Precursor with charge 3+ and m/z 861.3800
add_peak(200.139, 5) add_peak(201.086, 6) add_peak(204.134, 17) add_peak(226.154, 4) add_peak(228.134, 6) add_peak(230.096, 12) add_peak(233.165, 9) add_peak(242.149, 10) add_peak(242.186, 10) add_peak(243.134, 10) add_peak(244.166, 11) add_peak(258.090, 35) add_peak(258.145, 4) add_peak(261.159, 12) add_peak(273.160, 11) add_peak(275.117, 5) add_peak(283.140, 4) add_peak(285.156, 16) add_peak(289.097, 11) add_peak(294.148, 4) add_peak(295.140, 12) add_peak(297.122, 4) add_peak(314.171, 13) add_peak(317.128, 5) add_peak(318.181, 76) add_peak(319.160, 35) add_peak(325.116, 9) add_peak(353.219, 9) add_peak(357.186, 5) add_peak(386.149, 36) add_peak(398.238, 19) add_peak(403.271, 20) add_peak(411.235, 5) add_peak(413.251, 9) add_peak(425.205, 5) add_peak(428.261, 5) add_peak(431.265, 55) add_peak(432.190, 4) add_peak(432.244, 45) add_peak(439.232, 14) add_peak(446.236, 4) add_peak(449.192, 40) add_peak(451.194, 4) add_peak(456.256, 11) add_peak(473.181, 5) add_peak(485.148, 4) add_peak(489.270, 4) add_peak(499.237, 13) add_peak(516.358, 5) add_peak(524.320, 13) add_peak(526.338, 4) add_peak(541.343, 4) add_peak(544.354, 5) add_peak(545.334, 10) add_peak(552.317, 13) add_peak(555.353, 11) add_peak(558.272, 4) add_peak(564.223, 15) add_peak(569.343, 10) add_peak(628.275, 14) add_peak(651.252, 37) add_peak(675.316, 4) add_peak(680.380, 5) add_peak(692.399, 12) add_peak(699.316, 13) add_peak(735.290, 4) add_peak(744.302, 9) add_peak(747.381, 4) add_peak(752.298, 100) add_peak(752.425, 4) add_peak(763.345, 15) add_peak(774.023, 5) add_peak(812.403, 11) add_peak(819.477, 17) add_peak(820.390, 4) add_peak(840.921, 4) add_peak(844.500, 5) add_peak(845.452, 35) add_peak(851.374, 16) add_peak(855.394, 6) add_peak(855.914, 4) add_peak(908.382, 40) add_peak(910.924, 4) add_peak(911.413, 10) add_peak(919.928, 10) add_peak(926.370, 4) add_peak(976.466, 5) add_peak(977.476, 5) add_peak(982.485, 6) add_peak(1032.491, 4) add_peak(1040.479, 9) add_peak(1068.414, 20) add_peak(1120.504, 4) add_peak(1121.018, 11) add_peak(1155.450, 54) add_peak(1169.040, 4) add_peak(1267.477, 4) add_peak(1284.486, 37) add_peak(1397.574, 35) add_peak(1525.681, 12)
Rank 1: [Carbamyl]-DSPC[Carbamidomethyl]QLEALKLESC[Carbamidomethyl]GVTSDNC[Carbamidomethyl]R (secure)
PTMs: carbamylation on the N-terminus, carbamidomethylation on C4, carbamidomethylation on C14 and carbamidomethylation on C21
Molecular formula: C101H168N32O41S3
Mass error: -1.0 ppm
Protein: Ribonuclease inhibitor (RNH1, P13489)
Organism: Homo sapiens
Stretches of unproven order: D1-S2, A8-L9, N20-R22
Peak labels:
449.19 y3+
564.22 y4+
651.25 y5+
752.30 y6+
851.37 y7+
908.38 y8+
1068.41 y9+
1155.45 y10+
1284.49 y11+
1397.57 y12+
1525.68 y13+
763.35 y13++
855.39 y15++
919.93 y16++
976.47 y17++
1040.48 y18++
1120.50 y19++
1169.04 y20++
744.30 b6+
317.13 y5-H2O++
1267.48 y11-NH3+
910.92 y16-H2O++
911.41 y16-NH3++
325.12 b3-H2O+
485.15 b4-H2O+
926.37 b8-H2O+
258.15 int GVT
314.17 int LEA
386.15 int PC[Carbamidomethyl]Q
473.18 int SPC[Carbamidomethyl]Q
499.24 int PC[Carbamidomethyl]QL
628.28 int PC[Carbamidomethyl]QLE
699.32 int PC[Carbamidomethyl]QLEA

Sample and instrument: Sample organism: Homo sapiens. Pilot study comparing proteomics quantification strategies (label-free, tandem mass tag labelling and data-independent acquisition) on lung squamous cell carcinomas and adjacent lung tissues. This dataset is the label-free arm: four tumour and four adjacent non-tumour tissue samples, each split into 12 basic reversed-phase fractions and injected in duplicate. Experimental condition: material: lung tissue; clinical group: lung squamous cell carcinoma tumor; method: label-free LC-MS/MS, Q Exactive, basic reversed-phase fractionation; fraction: bRPLC fraction 11. The protease here was trypsin. Fragmentation type: HCD.